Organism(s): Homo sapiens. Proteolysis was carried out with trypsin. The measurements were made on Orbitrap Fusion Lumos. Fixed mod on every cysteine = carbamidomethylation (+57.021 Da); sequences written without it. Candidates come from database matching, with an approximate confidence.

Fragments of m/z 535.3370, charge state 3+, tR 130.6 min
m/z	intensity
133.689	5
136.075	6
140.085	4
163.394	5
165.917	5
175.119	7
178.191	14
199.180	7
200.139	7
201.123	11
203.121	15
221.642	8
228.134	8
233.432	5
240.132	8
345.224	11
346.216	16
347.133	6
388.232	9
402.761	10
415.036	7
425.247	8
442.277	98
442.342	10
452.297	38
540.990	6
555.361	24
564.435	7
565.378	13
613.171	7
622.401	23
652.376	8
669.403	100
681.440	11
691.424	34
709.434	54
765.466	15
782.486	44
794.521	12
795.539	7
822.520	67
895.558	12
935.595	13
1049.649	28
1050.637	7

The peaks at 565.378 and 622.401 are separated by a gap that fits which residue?
The peaks are 57.023 apart, matching glycine (G) with residue mass 57.021.

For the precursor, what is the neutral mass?
Take the m/z, subtract 1.00728, multiply what remains by 3, and you get 1602.989 Da.

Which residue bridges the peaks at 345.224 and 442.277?
The observed gap, 97.053, agrees with the residue mass of proline (P), 97.053.

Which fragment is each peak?
175.119 = y1, 345.224 = y3, 442.277 = y4, 221.642 = y4 2+, 555.361 = y5, 669.403 = y6, 782.486 = y7, 452.297 = b4, 565.378 = b5, 622.401 = b6, 709.434 = b7, 822.520 = b8, 935.595 = b9, 1049.649 = b10, 425.247 = y4-NH3, 652.376 = y6-NH3, 765.466 = y7-NH3, 691.424 = b7-H2O, 346.216 = b7-H2O 2+, 402.761 = b8-H2O 2+, 681.440 = a7, 794.521 = a8, 200.139 = int. LN-CO, 201.123 = int. SL, 228.134 = int. LN

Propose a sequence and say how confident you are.
RVPVLGSLLNLPGIR
Confidence: very high

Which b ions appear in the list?
b4, b5, b6, b7, b8, b9 and b10.

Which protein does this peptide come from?
Vesicle transport protein GOT1B (GOLT1B, Q9Y3E0), residues 111 to 125.

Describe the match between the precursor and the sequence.
The m/z calculates to 535.3384, so the error is -2.6 ppm.

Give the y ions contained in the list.
y1, y3, y4, y5, y6 and y7.